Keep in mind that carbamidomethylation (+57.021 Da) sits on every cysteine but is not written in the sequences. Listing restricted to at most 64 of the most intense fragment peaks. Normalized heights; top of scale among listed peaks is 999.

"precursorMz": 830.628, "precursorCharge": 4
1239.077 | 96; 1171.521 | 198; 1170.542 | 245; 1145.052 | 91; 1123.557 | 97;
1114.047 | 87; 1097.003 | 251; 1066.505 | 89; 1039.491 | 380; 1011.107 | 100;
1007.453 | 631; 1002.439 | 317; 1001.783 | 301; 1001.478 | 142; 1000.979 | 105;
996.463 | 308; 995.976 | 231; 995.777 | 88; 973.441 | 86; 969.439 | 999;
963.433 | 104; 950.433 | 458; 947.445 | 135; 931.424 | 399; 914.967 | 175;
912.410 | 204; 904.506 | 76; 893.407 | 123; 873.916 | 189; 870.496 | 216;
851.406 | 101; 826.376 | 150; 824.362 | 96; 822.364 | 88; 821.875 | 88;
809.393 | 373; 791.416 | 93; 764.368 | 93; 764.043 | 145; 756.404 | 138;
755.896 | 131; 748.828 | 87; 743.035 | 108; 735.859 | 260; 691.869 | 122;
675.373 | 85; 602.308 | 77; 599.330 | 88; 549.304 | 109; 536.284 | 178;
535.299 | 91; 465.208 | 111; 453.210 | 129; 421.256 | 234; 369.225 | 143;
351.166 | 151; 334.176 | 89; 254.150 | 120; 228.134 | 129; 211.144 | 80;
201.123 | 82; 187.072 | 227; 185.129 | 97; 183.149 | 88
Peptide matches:
1. EGLNGGGGGGSHFDSPFEFGFTFRNPDDVFR (very strong, 99%)
Modified residues: none | Elemental formula: C149H203N41O47 | Explained intensity: 55% | Bond coverage: 18 of 30 | Organism: Homo sapiens | Observed mass: 3318.483 Da | Order not fixed by the main ion series: E1-G2, G9-S11, G20-D27, V29-R31
Assignments:
- 421.256: y3
- 536.284: y4
- 735.859: y12^2
- 809.393: y13^2
- 873.916: y14^2
- 947.445: y15^2
- 995.976: y16^2
- 1039.491: y17^2
- 1097.003: y18^2
- 1170.542: y19^2
- 1239.077: y20^2
- 826.376: y20^3
- 893.407: y23^3
- 912.410: y24^3
- 931.424: y25^3
- 950.433: y26^3
- 969.439: y27^3
- 1007.453: y28^3
- 187.072: b2
- 1001.478: y8-17
- 453.210: b5-18
- 228.134: int LN

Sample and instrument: The sample comes from Homo sapiens. Sample conditions: run type: fraction series; material: cell lysate tryptic digest; method: 2D SCX-RP UHPLC-MS/MS, long gradients; fraction: SCX 100 mM salt step. The proteins were cleaved with trypsin. Frag. method: HCD.